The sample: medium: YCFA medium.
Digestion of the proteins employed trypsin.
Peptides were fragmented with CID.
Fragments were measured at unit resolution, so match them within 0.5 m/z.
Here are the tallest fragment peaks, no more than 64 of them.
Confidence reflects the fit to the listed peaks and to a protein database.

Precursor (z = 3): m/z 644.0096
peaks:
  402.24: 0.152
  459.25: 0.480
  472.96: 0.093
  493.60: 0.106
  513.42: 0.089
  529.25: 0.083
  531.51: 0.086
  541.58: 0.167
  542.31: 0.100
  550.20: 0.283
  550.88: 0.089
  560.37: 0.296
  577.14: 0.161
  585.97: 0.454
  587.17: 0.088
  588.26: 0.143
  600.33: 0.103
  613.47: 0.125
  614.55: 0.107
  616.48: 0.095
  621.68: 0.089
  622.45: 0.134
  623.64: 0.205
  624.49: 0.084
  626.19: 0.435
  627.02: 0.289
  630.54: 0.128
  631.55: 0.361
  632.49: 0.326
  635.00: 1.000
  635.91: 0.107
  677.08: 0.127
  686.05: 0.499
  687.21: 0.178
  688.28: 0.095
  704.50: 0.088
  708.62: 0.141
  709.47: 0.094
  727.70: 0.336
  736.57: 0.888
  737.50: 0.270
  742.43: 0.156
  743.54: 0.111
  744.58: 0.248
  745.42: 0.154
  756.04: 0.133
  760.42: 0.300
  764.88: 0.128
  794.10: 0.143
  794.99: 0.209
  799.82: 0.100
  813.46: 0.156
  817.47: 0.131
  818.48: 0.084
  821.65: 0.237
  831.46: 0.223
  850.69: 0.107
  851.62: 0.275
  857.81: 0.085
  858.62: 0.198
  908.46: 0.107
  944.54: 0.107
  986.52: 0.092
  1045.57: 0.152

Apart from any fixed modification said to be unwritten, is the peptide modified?
No, none.

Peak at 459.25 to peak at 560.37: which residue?
The gap equals 101.12 and corresponds to threonine (T), which has a residue mass of 101.05.

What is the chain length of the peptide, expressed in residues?
It has 18 residues.

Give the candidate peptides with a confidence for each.
KALNMTQAQLAEATGINR
Probability: 99%

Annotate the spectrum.
y3 (402.24), y4 (459.25), y9++ (472.96), y5 (560.37), b11++ (585.97), y6 (631.55), b13++ (686.05), b14++ (736.57), y7-H2O (742.43), y7 (760.42), b15++ (764.88), y8-H2O (813.46), b16++ (821.65), y8 (831.46), y9 (944.54), b9 (986.52)